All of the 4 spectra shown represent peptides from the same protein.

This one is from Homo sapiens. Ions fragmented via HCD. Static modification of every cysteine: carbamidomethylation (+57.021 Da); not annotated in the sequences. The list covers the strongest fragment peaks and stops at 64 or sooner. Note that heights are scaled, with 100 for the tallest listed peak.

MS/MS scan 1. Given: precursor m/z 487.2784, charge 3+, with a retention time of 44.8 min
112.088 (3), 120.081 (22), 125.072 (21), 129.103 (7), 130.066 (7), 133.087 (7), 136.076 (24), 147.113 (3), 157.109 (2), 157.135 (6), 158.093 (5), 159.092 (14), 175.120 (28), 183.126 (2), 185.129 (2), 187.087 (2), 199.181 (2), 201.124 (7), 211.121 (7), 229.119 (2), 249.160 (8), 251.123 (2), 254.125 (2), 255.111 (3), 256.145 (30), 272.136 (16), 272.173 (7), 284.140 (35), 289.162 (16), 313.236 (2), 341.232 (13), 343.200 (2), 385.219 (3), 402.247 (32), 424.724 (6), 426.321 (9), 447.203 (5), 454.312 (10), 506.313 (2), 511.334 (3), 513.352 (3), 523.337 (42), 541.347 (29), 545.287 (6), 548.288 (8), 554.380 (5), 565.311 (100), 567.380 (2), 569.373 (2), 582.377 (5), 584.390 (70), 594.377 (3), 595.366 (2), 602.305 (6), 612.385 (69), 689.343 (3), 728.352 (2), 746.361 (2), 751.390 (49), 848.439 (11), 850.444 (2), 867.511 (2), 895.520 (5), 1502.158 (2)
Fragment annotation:
m/z 175.120: y1 +R
m/z 289.162: y2 +N
m/z 402.247: y3 +L
m/z 565.311: y4 +Y
m/z 751.390: y5 +W
m/z 848.439: y6 +P
m/z 424.724: y6++
m/z 341.232: b3 +RAL
m/z 454.312: b4 +L
m/z 541.347: b5 +S
m/z 612.385: b6 +A
m/z 895.520: b8 +PW
m/z 157.109: y1-H2O
m/z 158.093: y1-NH3
m/z 272.136: y2-NH3
m/z 385.219: y3-NH3
m/z 548.288: y4-NH3
m/z 211.121: b2-NH3
m/z 523.337: b5-H2O
m/z 594.377: b6-H2O
m/z 313.236: a3
m/z 426.321: a4
m/z 513.352: a5
m/z 584.390: a6
m/z 157.135: internal AL-CO
m/z 185.129: internal AL
m/z 201.124: internal LS
m/z 256.145: internal PW-CO
m/z 284.140: internal PW
m/z 447.203: internal PWY
m/z 112.088: imm. R-NH3
m/z 136.076: imm. Y
m/z 159.092: imm. W
Match: RALLSAPWYLNR, 99%

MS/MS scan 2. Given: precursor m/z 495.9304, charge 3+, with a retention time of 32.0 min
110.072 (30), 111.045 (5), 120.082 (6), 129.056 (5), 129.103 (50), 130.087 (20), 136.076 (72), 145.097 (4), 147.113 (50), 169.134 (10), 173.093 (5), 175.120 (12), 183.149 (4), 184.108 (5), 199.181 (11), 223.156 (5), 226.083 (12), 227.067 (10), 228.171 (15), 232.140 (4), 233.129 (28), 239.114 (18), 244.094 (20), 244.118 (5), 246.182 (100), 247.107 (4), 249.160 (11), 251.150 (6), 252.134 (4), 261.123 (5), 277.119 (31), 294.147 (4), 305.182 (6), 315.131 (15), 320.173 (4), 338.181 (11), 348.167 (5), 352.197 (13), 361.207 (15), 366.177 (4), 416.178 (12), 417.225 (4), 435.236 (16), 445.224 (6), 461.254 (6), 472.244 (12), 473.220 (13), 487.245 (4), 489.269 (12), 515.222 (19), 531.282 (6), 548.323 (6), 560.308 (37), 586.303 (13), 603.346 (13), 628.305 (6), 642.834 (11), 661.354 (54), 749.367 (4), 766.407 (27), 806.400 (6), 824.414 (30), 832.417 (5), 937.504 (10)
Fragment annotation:
m/z 147.113: y1 +K
m/z 246.182: y2 +V
m/z 361.207: y3 +D
m/z 489.269: y4 +Q
m/z 560.308: y5 +A
m/z 661.354: y6 +T
m/z 824.414: y7 +Y
m/z 937.504: y8 +I
m/z 129.103: y1-H2O
m/z 130.087: y1-NH3
m/z 228.171: y2-H2O
m/z 472.244: y4-NH3
m/z 806.400: y7-H2O
m/z 294.147: b3-NH3
m/z 184.108: a2
m/z 145.097: internal TA-CO
m/z 173.093: internal TA
m/z 223.156: internal HI-CO
m/z 239.114: internal TH
m/z 244.094: internal QD
m/z 251.150: internal HI
m/z 315.131: internal AQD
m/z 320.173: internal VTH-H2O
m/z 338.181: internal VTH
m/z 352.197: internal THI
m/z 416.178: internal TAQD
m/z 435.236: internal PVTH
m/z 548.323: internal PVTHI
m/z 110.072: imm. H
m/z 136.076: imm. Y
Match: NPVTHIYTAQDVK, 99%

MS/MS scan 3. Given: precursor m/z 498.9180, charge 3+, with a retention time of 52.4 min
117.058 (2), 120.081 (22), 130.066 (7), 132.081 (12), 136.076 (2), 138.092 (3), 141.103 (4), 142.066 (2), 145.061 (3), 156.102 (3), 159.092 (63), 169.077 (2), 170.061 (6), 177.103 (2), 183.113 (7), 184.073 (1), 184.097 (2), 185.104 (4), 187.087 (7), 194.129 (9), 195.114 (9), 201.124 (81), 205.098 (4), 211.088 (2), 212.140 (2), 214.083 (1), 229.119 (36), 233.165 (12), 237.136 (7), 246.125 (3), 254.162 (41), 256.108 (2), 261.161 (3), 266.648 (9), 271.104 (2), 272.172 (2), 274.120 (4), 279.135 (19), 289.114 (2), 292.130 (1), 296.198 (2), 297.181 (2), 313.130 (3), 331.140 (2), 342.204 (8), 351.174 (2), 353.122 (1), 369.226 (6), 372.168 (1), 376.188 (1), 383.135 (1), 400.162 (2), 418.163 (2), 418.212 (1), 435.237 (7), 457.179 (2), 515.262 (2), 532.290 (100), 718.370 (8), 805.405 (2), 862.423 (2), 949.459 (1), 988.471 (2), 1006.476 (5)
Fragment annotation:
m/z 279.135: y2 +PY
m/z 435.237: y3 +R
m/z 532.290: y4 +P
m/z 266.648: y4++
m/z 718.370: y5 +W
m/z 805.405: y6 +S
m/z 862.423: y7 +G
m/z 949.459: y8 +S
m/z 1006.476: y9 +G
m/z 229.119: b2 +DL
m/z 342.204: b3 +L
m/z 418.212: y3-NH3
m/z 515.262: y4-NH3
m/z 351.174: y5-NH3++
m/z 988.471: y9-H2O
m/z 201.124: a2
m/z 145.061: internal GS
m/z 177.103: internal FG-CO
m/z 205.098: internal FG
m/z 233.165: internal LF-CO
m/z 246.125: internal SW-CO
m/z 254.162: internal PR
m/z 256.108: internal SW-H2O
m/z 261.161: internal LF
m/z 274.120: internal SW
m/z 289.114: internal GSGS
m/z 292.130: internal FGS
m/z 313.130: internal GSW-H2O
m/z 331.140: internal GSW
m/z 120.081: imm. F
m/z 136.076: imm. Y
m/z 159.092: imm. W
Match: DLLFGSGSWPRPY, 99%

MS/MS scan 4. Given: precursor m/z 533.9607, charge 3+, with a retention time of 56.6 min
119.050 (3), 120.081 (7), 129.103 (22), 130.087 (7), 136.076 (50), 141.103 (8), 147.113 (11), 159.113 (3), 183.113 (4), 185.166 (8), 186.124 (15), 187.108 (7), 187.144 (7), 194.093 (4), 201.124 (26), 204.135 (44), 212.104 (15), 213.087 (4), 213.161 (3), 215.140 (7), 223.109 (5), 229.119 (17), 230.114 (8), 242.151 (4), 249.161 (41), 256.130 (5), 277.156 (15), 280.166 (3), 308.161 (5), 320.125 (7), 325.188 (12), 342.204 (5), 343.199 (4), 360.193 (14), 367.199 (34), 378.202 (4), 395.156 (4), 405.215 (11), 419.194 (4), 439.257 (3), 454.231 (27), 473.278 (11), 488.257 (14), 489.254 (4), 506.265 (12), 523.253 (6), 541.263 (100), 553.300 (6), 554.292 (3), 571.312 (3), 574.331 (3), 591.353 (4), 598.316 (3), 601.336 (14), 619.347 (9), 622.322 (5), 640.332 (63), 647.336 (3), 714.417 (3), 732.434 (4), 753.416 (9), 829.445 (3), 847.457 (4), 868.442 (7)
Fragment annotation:
m/z 147.113: y1 +K
m/z 204.135: y2 +G
m/z 367.199: y3 +Y
m/z 454.231: y4 +S
m/z 541.263: y5 +S
m/z 640.332: y6 +V
m/z 753.416: y7 +I
m/z 868.442: y8 +D
m/z 277.156: b2 +YI
m/z 405.215: b3 +Q
m/z 506.265: b4 +T
m/z 619.347: b5 +L
m/z 732.434: b6 +L
m/z 847.457: b7 +D
m/z 129.103: y1-H2O
m/z 130.087: y1-NH3
m/z 186.124: y2-H2O
m/z 187.108: y2-NH3
m/z 523.253: y5-H2O
m/z 622.322: y6-H2O
m/z 601.336: b5-H2O
m/z 714.417: b6-H2O
m/z 829.445: b7-H2O
m/z 249.161: a2
m/z 591.353: a5
m/z 185.166: internal IV-CO
m/z 187.144: internal TL-CO
m/z 201.124: internal LD-CO
m/z 212.104: internal QT-H2O
m/z 213.161: internal IV
m/z 215.140: internal TL
m/z 229.119: internal LD
m/z 230.114: internal QT
m/z 242.151: internal IQ
m/z 325.188: internal IQT-H2O
m/z 342.204: internal LLD
m/z 343.199: internal IQT
m/z 395.156: internal SSYG
m/z 136.076: imm. Y
Match: YIQTLLDIVSSYGK, 99%

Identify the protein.
Beta-hexosaminidase subunit alpha (HEXA, P06865).

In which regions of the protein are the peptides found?
DLLFGSGSWPRPY (70-82), NPVTHIYTAQDVK (228-240), YIQTLLDIVSSYGK (355-368), RALLSAPWYLNR (413-424).

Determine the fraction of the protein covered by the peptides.
10% coverage, from 52 of 529 residues.